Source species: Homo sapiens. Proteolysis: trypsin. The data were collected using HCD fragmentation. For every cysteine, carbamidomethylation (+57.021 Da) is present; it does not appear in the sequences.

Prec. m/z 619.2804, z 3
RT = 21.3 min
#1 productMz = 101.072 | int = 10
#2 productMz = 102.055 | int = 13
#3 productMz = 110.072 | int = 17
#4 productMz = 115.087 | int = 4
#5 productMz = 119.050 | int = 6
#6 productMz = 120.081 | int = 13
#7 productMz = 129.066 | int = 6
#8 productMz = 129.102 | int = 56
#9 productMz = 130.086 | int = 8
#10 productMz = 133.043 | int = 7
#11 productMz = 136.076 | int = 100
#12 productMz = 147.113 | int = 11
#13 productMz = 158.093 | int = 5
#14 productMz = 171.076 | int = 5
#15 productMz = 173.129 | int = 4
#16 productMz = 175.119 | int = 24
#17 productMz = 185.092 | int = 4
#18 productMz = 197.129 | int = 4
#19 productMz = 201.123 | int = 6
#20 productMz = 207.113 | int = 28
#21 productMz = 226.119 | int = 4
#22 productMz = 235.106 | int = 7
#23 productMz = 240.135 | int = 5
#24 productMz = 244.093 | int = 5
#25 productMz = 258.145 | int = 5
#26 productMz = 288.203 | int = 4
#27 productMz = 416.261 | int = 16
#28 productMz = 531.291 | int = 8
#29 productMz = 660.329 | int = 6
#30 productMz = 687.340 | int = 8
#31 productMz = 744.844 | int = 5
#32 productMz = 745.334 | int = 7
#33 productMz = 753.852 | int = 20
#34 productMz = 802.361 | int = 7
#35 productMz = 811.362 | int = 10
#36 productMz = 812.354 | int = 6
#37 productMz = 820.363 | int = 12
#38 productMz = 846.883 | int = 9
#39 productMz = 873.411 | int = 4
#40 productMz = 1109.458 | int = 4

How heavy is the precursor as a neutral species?
Result 1854.819 Da; calc: (m/z − 1.00728) × 3.

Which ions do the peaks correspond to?
175.119 -> y1 +R | 288.203 -> y2 +I | 416.261 -> y3 +Q | 531.291 -> y4 +D | 660.329 -> y5 +E | 820.363 -> y6 +C | 1109.458 -> y9 +SSD | 753.852 -> y12(2+) +QRL | 811.362 -> y13(2+) +D | 846.883 -> y14(2+) +A | 235.106 -> b2 +YA | 158.093 -> y1-NH3 | 802.361 -> y6-H2O | 744.844 -> y12-H2O(2+) | 745.334 -> y12-NH3(2+) | 207.113 -> a2 | 173.129 -> int(LS-CO) | 201.123 -> int(LS) | 244.093 -> int(DQ) | 101.072 -> Q immonium | 102.055 -> E immonium | 133.043 -> C(cam) immonium | 136.076 -> Y immonium

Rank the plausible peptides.
YADQRLSSDCEDQIR (confident)